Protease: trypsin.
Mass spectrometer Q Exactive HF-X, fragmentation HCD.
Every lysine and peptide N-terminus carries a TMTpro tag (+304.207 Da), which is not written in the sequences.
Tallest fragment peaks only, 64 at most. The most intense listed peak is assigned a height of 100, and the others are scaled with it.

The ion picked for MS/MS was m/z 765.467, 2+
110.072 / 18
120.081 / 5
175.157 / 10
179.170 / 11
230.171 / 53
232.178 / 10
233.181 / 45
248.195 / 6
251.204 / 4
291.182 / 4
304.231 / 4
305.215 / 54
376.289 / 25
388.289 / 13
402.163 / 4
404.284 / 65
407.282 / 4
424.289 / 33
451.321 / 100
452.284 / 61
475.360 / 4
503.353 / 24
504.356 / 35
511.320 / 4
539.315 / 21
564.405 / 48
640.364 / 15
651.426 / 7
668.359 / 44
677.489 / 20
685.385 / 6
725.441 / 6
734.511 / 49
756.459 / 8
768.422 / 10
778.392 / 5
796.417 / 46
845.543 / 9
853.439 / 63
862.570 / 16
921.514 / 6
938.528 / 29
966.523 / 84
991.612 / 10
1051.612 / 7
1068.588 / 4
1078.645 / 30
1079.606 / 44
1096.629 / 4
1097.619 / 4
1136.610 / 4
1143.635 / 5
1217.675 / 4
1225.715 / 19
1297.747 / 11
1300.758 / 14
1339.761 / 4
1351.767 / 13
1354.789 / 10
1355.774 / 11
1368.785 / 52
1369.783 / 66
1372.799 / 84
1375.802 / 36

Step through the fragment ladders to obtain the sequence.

From precursor m/z 765.467 and charge 2+, the neutral mass comes to 1528.919 Da.

From a start of water plus a proton (19.018), the y ions read from the C-terminal end:
y1 451.321: +432.303 = K(+304.21)
y2 564.405: +113.084 = L/I
y3 677.489: +113.084 = L/I
y4 734.511: +57.022 = G
y5 862.570: +128.059 = Q
y6 991.612: +129.042 = E
y7 1078.645: +87.033 = S
Delta (MH+ - last y): 451.28 = F with the terminal +304.21

b series, read from the N-terminus, starting from a proton (1.007):
b1 452.284: +451.277 = F with the terminal +304.21
b2 539.315: +87.031 = S
b3 668.359: +129.044 = E
b4 796.417: +128.058 = Q
b5 853.439: +57.022 = G
b6 966.523: +113.084 = L/I
b7 1079.606: +113.083 = L/I
The gap from the last b ion to the whole peptide (MH+, less water) is 432.31, which corresponds to K(+304.21)

The spectrum matches FSEQGLLK, whose calculated mass is 1528.911 Da. Note that the steps do not separate L from I.

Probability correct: 99%
Peak labels:
mz,ion
451.321,y1
564.405,y2
677.489,y3
734.511,y4
862.570,y5
991.612,y6
1078.645,y7
452.284,b1
539.315,b2
668.359,b3
796.417,b4
853.439,b5
966.523,b6
1079.606,b7
845.543,y5-NH3
424.289,a1
511.320,a2
640.364,a3
768.422,a4
938.528,a6
1051.612,a7
756.459,p-H2O 2+
402.163,int(SEQG)
120.081,F immonium
305.215,whole tag